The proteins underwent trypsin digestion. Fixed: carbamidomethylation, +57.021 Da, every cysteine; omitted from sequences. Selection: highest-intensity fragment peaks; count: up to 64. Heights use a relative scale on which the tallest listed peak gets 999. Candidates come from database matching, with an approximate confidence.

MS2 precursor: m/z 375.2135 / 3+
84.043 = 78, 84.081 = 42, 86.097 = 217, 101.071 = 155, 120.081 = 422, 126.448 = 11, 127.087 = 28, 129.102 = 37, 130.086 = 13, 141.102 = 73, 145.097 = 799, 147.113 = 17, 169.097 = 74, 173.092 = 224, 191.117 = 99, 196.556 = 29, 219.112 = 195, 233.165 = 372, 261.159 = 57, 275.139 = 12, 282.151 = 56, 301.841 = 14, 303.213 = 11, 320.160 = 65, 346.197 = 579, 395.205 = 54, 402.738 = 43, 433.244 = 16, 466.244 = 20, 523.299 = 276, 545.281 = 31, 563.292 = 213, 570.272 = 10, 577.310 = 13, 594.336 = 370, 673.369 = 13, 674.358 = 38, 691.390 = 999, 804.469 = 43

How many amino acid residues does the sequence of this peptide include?
A total of 10 residues.

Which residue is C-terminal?
Lysine, symbol K.

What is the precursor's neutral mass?
The expression (m/z − 1.00728) × 3 evaluates to 1122.619 Da.

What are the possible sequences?
* TAFLPAGYRK, 0.99

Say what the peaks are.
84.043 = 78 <unassigned>, 84.081 = 42 <Imm-K-NH3>, 86.097 = 217 <Imm-L/I>, 101.071 = 155 <unassigned>, 120.081 = 422 <Imm-F>, 126.448 = 11 <unassigned>, 127.087 = 28 <unassigned>, 129.102 = 37 <y(1)-H2O>, 130.086 = 13 <y(1)-NH3>, 141.102 = 73 <internal PA-CO>, 145.097 = 799 <a(2)>, 147.113 = 17 <y(1)>, 169.097 = 74 <internal PA>, 173.092 = 224 <b(2)>, 191.117 = 99 <internal AF-CO>, 196.556 = 29 <unassigned>, 219.112 = 195 <internal AF>, 233.165 = 372 <internal FL-CO>, 261.159 = 57 <internal FL>, 275.139 = 12 <unassigned>, 282.151 = 56 <unassigned>, 301.841 = 14 <unassigned>, 303.213 = 11 <y(2)>, 320.160 = 65 <b(3)>, 346.197 = 579 <y(6) 2+>, 395.205 = 54 <unassigned>, 402.738 = 43 <y(7) 2+>, 433.244 = 16 <b(4)>, 466.244 = 20 <unassigned>, 523.299 = 276 <y(4)>, 545.281 = 31 <internal PAGYR>, 563.292 = 213 <unassigned>, 570.272 = 10 <unassigned>, 577.310 = 13 <y(5)-NH3>, 594.336 = 370 <y(5)>, 673.369 = 13 <unassigned>, 674.358 = 38 <y(6)-NH3>, 691.390 = 999 <y(6)>, 804.469 = 43 <y(7)>

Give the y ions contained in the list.
y1, y2, y4, y5, y6 and y7.